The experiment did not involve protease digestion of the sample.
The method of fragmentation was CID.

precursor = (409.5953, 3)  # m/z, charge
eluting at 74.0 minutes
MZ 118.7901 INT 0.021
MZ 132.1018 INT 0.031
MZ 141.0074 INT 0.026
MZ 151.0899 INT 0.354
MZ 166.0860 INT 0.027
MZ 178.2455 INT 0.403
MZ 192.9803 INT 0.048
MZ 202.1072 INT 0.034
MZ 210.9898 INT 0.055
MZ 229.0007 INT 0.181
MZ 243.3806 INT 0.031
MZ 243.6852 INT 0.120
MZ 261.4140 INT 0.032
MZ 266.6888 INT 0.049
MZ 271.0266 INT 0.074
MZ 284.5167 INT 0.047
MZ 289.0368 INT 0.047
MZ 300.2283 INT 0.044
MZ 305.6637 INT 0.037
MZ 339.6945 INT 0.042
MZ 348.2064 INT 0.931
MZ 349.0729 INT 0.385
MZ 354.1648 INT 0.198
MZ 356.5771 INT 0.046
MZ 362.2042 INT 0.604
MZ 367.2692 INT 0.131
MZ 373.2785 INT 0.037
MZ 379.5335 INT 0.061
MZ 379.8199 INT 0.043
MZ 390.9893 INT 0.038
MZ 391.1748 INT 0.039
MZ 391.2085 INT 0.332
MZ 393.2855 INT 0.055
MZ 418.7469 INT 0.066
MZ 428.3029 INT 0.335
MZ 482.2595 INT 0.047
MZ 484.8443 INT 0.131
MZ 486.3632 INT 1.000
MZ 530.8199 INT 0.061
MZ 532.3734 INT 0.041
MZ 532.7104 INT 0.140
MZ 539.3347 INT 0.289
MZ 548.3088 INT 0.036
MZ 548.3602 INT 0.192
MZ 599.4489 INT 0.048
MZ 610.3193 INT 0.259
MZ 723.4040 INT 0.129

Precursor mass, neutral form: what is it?
1225.764 Da. Working: subtract the proton mass 1.00728 from the m/z, then multiply by 3.

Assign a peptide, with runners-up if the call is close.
{"EELKQIIKLL": "99%"}

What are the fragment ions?
132.1018 y1, 243.6852 y4²⁺, 300.2283 y5²⁺, 305.6637 b5-H2O²⁺, 354.1648 b3-H2O, 362.2042 b6-H2O²⁺, 373.2785 y3, 418.7469 b7-H2O²⁺, 428.3029 y7²⁺, 482.2595 b4-H2O, 484.8443 y8²⁺, 486.3632 y4, 539.3347 b9-H2O²⁺, 599.4489 y5, 610.3193 b5-H2O, 723.4040 b6-H2O

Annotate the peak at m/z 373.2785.
The peak at m/z 373.2785 comes from y3, that is, the last 3 residues (KLL), charge 1+.

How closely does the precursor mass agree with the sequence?
Calculated m/z: 409.5955; error: -0.4 ppm.

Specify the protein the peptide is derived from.
ATP-dependent RNA helicase DDX18 (DDX18, Q9NVP1), residues 345 to 354.